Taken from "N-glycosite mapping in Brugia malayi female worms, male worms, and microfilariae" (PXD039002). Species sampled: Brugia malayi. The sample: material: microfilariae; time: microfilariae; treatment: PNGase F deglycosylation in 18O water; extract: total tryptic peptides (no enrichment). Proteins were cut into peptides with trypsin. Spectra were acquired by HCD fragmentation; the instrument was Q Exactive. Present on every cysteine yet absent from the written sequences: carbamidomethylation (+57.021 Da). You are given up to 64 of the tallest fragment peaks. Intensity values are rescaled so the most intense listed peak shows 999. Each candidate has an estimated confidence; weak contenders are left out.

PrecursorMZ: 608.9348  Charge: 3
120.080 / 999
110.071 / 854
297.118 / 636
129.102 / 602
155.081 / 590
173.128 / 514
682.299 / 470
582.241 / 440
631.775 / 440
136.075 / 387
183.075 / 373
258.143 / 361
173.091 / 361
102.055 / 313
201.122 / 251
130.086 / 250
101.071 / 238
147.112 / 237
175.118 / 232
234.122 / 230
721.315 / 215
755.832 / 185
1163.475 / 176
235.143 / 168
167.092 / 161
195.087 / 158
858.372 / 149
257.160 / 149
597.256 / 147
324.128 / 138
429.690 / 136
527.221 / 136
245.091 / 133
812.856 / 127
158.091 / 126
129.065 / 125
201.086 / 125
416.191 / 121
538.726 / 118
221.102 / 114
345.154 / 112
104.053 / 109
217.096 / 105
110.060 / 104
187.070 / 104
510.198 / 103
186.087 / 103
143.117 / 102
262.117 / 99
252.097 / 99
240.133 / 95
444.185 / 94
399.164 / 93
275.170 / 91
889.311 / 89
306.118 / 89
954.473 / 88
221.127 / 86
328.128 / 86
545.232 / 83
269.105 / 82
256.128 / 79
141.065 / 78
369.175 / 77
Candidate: EANFTVSSMHGEMEQK
How sure: secure
Molecular formula: C75H117N21O28S2
Precursor mass error: +0.4 ppm
Intensity explained: 75%
Bond coverage: 10 of 15
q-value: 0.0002
Protein match: RNA helicase (Bm13697, A0A0J9YG30)
Residues: 292-307
Species: Brugia malayi
Observed mass: 1823.783 Da
Peak assignments:
120.080 / 999 Imm-F
110.071 / 854 Imm-H
297.118 / 636 b(3)-H2O
129.102 / 602 y(1)-H2O
155.081 / 590 unknown
173.128 / 514 TV-CO internal
682.299 / 470 y(12)²⁺
582.241 / 440 y(10)²⁺
631.775 / 440 y(11)²⁺
136.075 / 387 unknown
183.075 / 373 b(2)-H2O
258.143 / 361 y(2)-NH3
173.091 / 361 a(2)
102.055 / 313 a(1)
201.122 / 251 TV internal
130.086 / 250 y(1)-NH3
101.071 / 238 Imm-Q
147.112 / 237 y(1)
175.118 / 232 unknown
234.122 / 230 NF-CO internal
721.315 / 215 y(6)
755.832 / 185 y(13)²⁺
1163.475 / 176 y(10)
235.143 / 168 unknown
167.092 / 161 HG-CO internal
195.087 / 158 HG internal
858.372 / 149 y(7)
257.160 / 149 y(2)-H2O
597.256 / 147 unknown
324.128 / 138 HGE internal
429.690 / 136 y(7)²⁺
527.221 / 136 unknown
245.091 / 133 unknown
812.856 / 127 y(14)²⁺
158.091 / 126 AN-CO internal
129.065 / 125 unknown
201.086 / 125 b(2)
416.191 / 121 unknown
538.726 / 118 y(9)²⁺
221.102 / 114 unknown
345.154 / 112 unknown
104.053 / 109 Imm-M
217.096 / 105 unknown
110.060 / 104 unknown
187.070 / 104 GE internal
510.198 / 103 unknown
186.087 / 103 AN internal
143.117 / 102 unknown
262.117 / 99 NF internal
252.097 / 99 unknown
240.133 / 95 unknown
444.185 / 94 b(4)-H2O
399.164 / 93 unknown
275.170 / 91 y(2)
889.311 / 89 unknown
306.118 / 89 HGE-H2O internal
954.473 / 88 unknown
221.127 / 86 unknown
328.128 / 86 unknown
545.232 / 83 b(5)-H2O
269.105 / 82 MH internal
256.128 / 79 unknown
141.065 / 78 unknown
369.175 / 77 unknown